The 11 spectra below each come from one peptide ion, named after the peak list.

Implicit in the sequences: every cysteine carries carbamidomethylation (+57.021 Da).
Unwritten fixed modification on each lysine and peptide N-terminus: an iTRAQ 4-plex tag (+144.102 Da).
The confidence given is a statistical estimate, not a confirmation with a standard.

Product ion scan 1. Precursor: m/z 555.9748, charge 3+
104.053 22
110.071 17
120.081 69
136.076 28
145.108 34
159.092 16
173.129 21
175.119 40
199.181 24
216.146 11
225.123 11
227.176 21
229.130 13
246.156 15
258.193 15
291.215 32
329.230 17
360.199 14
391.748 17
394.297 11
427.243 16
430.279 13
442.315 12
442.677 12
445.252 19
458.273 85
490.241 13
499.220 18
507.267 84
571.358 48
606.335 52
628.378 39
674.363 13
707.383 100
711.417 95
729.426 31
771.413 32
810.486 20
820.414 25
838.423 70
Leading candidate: ALELGTVMTVFNAR [confident]
Modifications: only the fixed ones
What each peak is: 175.12 (y(1)), 246.16 (y(2)), 360.20 (y(3)), 507.27 (y(4)), 606.34 (y(5)), 707.38 (y(6)), 838.42 (y(7)), 216.15 (b(1)), 329.23 (b(2)), 458.27 (b(3)), 571.36 (b(4)), 628.38 (b(5)), 729.43 (b(6)), 229.13 (y(2)-NH3), 490.24 (y(4)-NH3), 820.41 (y(7)-H2O), 711.42 (b(6)-H2O), 810.49 (b(7)-H2O), 430.28 (a(3)), 104.05 (imm. M), 120.08 (imm. F), 145.11 (cleaved tag)

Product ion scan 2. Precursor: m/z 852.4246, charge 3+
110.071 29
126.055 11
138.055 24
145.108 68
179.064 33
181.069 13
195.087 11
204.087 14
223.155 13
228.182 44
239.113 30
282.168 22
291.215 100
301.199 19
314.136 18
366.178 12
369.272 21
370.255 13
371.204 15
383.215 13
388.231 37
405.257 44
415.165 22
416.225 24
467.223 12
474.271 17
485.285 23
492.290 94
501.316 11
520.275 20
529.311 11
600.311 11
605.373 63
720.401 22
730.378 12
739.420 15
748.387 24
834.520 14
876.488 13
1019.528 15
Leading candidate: HTHIDKPDCSGPAMDISNK [confident]
Modifications: only the fixed ones
What each peak is: 291.22 (y(1)), 405.26 (y(2)), 492.29 (y(3)), 605.37 (y(4)), 720.40 (y(5)), 1019.53 (y(8)), 282.17 (b(1)), 383.22 (b(2)), 520.28 (b(3)), 748.39 (b(5)), 388.23 (y(2)-NH3), 730.38 (b(5)-H2O), 239.11 (int TH), 366.18 (int HID), 370.26 (int KP), 415.17 (int PAMD), 467.22 (int THID), 485.29 (int DKP), 501.32 (int IDK), 600.31 (int DKPD), 110.07 (imm. H), 145.11 (cleaved tag)

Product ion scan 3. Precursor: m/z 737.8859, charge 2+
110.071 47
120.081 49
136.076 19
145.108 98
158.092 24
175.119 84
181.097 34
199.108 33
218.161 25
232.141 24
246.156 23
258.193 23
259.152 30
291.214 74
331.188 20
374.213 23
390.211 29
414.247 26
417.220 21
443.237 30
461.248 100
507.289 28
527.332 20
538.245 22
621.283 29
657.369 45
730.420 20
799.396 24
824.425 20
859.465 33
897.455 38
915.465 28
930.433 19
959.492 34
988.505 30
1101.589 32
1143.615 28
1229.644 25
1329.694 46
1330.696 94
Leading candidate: SLSLMYESEK [confident]
Modifications: only the fixed ones
What each peak is: 291.21 (y(1)), 507.29 (y(3)), 799.40 (y(5)), 930.43 (y(6)), 232.14 (b(1)), 414.25 (b(3)-H2O), 527.33 (b(4)-H2O), 136.08 (imm. Y), 145.11 (cleaved tag)

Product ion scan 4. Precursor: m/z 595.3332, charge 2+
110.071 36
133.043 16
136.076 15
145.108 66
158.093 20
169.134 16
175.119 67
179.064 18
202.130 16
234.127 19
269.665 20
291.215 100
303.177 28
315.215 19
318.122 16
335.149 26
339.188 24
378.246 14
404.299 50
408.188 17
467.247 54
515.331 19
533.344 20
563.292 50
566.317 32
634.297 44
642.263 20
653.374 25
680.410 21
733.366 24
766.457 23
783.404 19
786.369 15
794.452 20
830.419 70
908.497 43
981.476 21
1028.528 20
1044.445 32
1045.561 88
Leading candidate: HNNFEIK [confident]
Modifications: only the fixed ones
What each peak is: 291.22 (y(1)), 404.30 (y(2)), 533.34 (y(3)), 680.41 (y(4)), 794.45 (y(5)), 908.50 (y(6)), 786.37 (b(5)), 515.33 (y(3)-H2O), 110.07 (imm. H), 145.11 (cleaved tag)

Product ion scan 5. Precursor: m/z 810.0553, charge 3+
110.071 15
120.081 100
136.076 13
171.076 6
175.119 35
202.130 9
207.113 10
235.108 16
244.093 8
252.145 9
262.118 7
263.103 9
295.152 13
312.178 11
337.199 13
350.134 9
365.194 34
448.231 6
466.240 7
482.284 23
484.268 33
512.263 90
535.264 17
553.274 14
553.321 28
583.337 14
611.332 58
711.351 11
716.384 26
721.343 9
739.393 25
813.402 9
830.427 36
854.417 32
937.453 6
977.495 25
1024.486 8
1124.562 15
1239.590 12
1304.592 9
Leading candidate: GYFVQDTSFDFFNYAGLHR [confident]
Modifications: only the fixed ones
What each peak is: 175.12 (y(1)), 312.18 (y(2)), 482.28 (y(4)), 553.32 (y(5)), 716.38 (y(6)), 830.43 (y(7)), 977.50 (y(8)), 1124.56 (y(9)), 1239.59 (y(10)), 202.13 (b(1)), 365.19 (b(2)), 512.26 (b(3)), 611.33 (b(4)), 739.39 (b(5)), 854.42 (b(6)), 1304.59 (b(10)), 295.15 (y(2)-NH3), 813.40 (y(7)-NH3), 937.45 (b(7)-H2O), 1024.49 (b(8)-H2O), 337.20 (a(2)), 484.27 (a(3)), 583.34 (a(4)), 207.11 (int SF-CO), 235.11 (int SF), 244.09 (int QD), 262.12 (int FN), 263.10 (int FD), 350.13 (int SFD), 110.07 (imm. H), 120.08 (imm. F), 136.08 (imm. Y)

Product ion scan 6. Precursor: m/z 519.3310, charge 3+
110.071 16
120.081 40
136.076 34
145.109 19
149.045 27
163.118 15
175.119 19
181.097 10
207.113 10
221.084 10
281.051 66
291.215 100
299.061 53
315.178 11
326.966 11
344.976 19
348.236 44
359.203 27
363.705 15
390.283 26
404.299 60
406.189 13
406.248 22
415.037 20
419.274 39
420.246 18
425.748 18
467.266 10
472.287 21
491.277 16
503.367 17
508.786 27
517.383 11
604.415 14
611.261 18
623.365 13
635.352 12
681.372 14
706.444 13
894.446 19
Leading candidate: AQREPLLTLVK [confident]
Modifications: only the fixed ones
What each peak is: 291.22 (y(1)), 390.28 (y(2)), 503.37 (y(3)), 604.42 (y(4)), 315.18 (b(4)²⁺), 363.71 (b(5)²⁺), 420.25 (b(6)²⁺), 145.11 (cleaved tag)

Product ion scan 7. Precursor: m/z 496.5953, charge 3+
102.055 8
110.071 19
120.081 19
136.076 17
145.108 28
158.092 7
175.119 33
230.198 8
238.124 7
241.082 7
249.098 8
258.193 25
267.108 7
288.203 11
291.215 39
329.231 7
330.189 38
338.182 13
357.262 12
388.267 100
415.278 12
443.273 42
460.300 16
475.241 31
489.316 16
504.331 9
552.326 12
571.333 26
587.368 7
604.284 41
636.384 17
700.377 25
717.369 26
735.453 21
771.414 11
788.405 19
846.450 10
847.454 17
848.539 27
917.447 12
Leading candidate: GQLQEAIEHYR [confident]
Modifications: only the fixed ones
What each peak is: 175.12 (y(1)), 338.18 (y(2)), 475.24 (y(3)), 238.12 (y(3)²⁺), 604.28 (y(4)), 717.37 (y(5)), 788.41 (y(6)), 917.45 (y(7)), 330.19 (b(2)), 443.27 (b(3)), 571.33 (b(4)), 700.38 (b(5)), 771.41 (b(6)), 158.09 (y(1)-NH3), 415.28 (a(3)), 249.10 (int EH-H2O), 267.11 (int EH), 102.06 (imm. E), 110.07 (imm. H), 136.08 (imm. Y), 145.11 (cleaved tag)

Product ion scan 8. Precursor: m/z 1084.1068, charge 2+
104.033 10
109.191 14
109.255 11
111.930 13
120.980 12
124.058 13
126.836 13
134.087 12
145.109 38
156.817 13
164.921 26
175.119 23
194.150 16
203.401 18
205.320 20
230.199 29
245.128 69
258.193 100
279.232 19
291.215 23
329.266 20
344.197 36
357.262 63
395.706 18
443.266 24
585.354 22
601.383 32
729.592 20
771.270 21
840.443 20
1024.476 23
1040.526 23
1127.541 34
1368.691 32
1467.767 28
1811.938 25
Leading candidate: LVPFVVQLSGHLAQETER [fairly confident]
Modifications: only the fixed ones
What each peak is: 175.12 (y(1)), 1040.53 (y(9)), 1127.54 (y(10)), 1368.69 (y(12)), 1467.77 (y(13)), 258.19 (b(1)), 357.26 (b(2)), 601.38 (b(4)), 230.20 (a(1)), 329.27 (a(2)), 245.13 (int PF), 344.20 (int VPF), 443.27 (int VPFV), 145.11 (cleaved tag)

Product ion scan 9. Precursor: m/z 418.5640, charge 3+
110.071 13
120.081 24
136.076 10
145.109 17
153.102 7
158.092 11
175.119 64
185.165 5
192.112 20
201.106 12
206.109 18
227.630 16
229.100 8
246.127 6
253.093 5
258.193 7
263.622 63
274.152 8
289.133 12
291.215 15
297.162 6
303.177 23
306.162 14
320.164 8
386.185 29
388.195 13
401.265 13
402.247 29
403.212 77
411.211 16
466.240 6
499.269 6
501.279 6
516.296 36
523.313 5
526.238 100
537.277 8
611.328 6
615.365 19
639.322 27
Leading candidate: EHDLVLPMR [confident]
Modifications: only the fixed ones
What each peak is: 175.12 (y(1)), 306.16 (y(2)), 403.21 (y(3)), 516.30 (y(4)), 615.37 (y(5)), 274.15 (b(1)), 411.21 (b(2)), 206.11 (b(2)²⁺), 526.24 (b(3)), 263.62 (b(3)²⁺), 639.32 (b(4)), 320.16 (b(4)²⁺), 158.09 (y(1)-NH3), 289.13 (y(2)-NH3), 386.19 (y(3)-NH3), 499.27 (y(4)-NH3), 611.33 (a(4)), 201.11 (int PM-CO), 229.10 (int PM), 253.09 (int HD), 110.07 (imm. H), 145.11 (cleaved tag)

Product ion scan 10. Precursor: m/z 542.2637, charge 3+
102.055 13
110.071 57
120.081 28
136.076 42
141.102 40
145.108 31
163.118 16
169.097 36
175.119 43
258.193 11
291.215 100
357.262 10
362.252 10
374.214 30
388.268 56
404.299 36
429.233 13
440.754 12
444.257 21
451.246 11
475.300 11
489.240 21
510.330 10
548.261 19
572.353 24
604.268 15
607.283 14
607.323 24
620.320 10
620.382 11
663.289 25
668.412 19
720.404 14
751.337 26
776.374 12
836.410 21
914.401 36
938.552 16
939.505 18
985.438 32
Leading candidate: TMTELEIDMNQR [fairly confident]
Modifications: only the fixed ones
What each peak is: 175.12 (y(1)), 548.26 (y(4)), 663.29 (y(5)), 776.37 (y(6)), 607.28 (b(4)), 102.06 (imm. E), 145.11 (cleaved tag)

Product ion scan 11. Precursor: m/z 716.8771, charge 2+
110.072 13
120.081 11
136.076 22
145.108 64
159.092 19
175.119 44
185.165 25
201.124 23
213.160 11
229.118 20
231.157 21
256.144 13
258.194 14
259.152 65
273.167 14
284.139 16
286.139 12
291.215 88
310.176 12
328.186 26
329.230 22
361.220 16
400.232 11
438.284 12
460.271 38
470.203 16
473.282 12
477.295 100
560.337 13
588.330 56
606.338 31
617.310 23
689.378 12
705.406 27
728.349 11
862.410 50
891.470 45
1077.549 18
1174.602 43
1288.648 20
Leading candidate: NPWGEVEWK [confident]
Modifications: only the fixed ones
What each peak is: 291.22 (y(1)), 477.30 (y(2)), 606.34 (y(3)), 705.41 (y(4)), 891.47 (y(6)), 1077.55 (y(7)), 1174.60 (y(8)), 259.15 (b(1)), 728.35 (b(5)), 460.27 (y(2)-NH3), 588.33 (y(3)-H2O), 231.16 (a(1)), 201.12 (int EV-CO), 229.12 (int EV), 256.14 (int PW-CO), 284.14 (int PW), 286.14 (int GEV), 470.20 (int PWGE), 159.09 (imm. W), 145.11 (cleaved tag)

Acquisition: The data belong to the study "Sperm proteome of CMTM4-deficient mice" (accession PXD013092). The origin of the sample is Mus musculus. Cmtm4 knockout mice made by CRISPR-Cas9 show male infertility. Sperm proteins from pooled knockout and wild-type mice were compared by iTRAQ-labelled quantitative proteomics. The sample: material: sperm; itraq mix: Cmtm4 knockout and wild type. Enzyme: trypsin. Instrument used: Q Exactive.